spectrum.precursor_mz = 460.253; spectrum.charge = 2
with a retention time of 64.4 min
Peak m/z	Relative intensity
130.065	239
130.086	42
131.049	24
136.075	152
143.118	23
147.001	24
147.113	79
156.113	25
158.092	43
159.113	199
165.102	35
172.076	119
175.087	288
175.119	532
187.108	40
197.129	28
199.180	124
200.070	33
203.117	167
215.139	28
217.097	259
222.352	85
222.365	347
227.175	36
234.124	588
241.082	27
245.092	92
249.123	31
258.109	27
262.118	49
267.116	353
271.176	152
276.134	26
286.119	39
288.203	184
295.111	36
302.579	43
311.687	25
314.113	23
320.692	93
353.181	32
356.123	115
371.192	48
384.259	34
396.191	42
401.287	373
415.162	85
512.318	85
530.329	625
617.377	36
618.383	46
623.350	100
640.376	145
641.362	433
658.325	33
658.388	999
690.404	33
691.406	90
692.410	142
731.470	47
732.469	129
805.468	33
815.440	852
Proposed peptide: NFQELLR - very strong, 99%
Modifications: none | Elemental formula: C41H66N12O12 | Monoisotopic mass: 918.4923 Da | Explained intensity: 51% | Bond coverage: 5 of 6 | Taxon: Cajanus cajan | Order not shown by the fragments: N1-F2
Assignments: 158.092 = y1-NH3; 175.119 = y1; 199.180 = int. LL-CO; 227.175 = int. LL; 234.124 = a2; 245.092 = b2-NH3; 258.109 = int. QE; 262.118 = b2; 271.176 = y2-NH3; 276.134 = int. FQ; 288.203 = y2; 320.692 = y5-H2O 2+; 353.181 = int. QEL-H2O; 371.192 = int. QEL; 384.259 = y3-NH3; 401.287 = y3; 512.318 = y4-H2O; 530.329 = y4; 640.376 = y5-H2O; 641.362 = y5-NH3; 658.388 = y5

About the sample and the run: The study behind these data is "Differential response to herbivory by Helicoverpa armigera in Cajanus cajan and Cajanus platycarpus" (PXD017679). Material from Cajanus cajan was analysed. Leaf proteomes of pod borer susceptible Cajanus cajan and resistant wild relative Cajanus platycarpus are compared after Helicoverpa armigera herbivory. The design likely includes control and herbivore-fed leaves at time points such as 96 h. Conditions of this sample: material: leaf. Protease: trypsin. The data come from Q Exactive HF.